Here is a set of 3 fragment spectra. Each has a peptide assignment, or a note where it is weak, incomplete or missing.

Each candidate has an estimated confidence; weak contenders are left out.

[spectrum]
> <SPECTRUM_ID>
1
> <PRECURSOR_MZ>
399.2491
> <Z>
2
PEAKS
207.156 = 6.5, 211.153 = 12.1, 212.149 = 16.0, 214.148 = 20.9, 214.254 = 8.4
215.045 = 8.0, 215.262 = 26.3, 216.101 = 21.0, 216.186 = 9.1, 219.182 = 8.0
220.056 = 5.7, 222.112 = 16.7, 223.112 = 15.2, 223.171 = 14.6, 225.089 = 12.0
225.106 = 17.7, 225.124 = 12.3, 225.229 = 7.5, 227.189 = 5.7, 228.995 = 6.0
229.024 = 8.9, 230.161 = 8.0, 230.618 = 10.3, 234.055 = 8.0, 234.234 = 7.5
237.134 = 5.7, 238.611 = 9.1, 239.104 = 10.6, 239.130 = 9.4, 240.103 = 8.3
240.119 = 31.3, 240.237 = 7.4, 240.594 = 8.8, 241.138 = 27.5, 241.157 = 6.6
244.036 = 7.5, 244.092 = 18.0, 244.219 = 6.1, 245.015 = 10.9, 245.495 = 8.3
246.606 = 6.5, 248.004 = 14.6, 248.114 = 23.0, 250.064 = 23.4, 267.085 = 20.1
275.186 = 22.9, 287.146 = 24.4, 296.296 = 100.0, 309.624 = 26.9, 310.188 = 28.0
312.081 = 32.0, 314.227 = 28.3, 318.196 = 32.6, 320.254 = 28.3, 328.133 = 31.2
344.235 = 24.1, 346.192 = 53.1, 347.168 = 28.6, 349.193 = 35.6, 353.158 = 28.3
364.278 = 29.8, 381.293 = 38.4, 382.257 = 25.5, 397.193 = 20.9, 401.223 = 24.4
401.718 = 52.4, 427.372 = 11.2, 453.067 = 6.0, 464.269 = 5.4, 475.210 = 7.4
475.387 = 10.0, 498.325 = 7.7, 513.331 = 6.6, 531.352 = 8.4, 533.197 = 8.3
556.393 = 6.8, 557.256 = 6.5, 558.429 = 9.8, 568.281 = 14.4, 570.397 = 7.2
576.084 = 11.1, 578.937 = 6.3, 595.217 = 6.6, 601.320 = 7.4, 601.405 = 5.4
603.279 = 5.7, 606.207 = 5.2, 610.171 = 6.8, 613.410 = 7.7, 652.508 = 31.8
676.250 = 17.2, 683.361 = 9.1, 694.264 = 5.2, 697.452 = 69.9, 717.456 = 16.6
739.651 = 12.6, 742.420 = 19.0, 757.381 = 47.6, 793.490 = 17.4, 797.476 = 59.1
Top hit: no peptide assigned

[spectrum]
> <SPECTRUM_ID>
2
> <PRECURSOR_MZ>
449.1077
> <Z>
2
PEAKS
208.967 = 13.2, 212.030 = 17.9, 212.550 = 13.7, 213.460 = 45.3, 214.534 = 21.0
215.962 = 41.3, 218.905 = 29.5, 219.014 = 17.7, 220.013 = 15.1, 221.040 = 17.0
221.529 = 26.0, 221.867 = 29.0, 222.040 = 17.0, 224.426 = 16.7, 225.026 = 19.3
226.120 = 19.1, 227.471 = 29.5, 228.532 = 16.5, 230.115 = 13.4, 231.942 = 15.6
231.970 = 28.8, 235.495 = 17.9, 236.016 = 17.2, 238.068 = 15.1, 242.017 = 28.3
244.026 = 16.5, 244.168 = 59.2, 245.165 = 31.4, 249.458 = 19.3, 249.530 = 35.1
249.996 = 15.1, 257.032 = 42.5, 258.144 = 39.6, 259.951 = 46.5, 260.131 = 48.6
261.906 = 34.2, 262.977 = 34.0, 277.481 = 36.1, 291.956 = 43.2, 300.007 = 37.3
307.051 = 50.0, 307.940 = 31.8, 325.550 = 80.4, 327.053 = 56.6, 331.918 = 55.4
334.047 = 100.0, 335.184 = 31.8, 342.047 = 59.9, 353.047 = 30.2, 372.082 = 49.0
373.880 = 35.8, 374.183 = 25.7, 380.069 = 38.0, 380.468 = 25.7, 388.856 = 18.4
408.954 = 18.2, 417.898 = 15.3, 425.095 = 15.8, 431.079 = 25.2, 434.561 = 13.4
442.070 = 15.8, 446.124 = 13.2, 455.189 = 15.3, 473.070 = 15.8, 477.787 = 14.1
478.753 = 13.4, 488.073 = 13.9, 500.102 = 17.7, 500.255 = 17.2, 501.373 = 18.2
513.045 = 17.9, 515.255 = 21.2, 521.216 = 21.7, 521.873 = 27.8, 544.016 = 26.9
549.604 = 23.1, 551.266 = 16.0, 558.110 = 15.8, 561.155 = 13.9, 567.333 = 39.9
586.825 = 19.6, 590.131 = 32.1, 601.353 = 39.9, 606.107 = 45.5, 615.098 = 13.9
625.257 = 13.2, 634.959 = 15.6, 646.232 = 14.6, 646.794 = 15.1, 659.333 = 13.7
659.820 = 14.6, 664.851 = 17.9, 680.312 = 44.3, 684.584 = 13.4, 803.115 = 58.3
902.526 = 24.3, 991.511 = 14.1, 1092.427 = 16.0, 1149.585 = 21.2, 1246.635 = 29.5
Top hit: unknown

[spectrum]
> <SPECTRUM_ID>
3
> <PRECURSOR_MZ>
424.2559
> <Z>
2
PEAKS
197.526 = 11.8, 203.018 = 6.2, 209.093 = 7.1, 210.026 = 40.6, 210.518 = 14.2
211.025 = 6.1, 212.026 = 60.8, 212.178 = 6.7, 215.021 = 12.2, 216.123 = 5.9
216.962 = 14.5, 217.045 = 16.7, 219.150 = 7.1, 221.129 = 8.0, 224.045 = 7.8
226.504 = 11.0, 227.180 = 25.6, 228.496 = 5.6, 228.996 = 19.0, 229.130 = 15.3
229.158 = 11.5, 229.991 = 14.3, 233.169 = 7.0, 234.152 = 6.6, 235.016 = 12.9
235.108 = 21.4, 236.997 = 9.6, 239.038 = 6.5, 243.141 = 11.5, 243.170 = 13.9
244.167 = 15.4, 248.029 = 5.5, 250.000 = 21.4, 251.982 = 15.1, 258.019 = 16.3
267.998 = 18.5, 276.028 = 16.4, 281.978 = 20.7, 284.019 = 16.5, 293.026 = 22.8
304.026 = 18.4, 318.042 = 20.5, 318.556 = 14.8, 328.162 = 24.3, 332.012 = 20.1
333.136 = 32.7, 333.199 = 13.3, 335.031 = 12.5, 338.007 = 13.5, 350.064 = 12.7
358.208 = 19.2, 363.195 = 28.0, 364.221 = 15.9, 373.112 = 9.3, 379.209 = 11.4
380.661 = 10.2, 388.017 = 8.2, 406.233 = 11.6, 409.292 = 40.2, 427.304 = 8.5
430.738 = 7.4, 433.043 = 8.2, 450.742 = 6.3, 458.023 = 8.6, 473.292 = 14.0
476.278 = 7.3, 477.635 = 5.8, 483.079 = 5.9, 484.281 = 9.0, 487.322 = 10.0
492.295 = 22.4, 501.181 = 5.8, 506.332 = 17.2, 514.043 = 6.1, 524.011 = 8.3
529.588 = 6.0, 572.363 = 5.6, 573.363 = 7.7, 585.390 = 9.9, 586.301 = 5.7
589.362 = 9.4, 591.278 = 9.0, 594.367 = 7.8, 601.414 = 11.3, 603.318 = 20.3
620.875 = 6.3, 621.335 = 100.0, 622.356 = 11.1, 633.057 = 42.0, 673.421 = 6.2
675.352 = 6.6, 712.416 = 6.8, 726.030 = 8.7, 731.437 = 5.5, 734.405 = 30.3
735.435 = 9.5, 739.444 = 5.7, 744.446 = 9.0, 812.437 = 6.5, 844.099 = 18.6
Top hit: LLEIGFR (0.50)
Fragment ions:
379.209  y_3
492.295  y_4
621.335  y_5
734.405  y_6
227.180  b_2
603.318  y_5-H2O

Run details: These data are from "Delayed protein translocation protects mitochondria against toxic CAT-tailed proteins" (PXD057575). The origin of the sample is Saccharomyces cerevisiae. Sample conditions: material: cells; treatment: GFP-Trap pull-down of NS-mtGFP; medium: SLac-Ura with 0.5% galactose; time: 20 h growth; extract: on-bead tryptic digest. Digested with trypsin. Instrument of acquisition: impact II. The peak lists were processed by MaxQuant, which moves fragments of known charge to their 1+ m/z.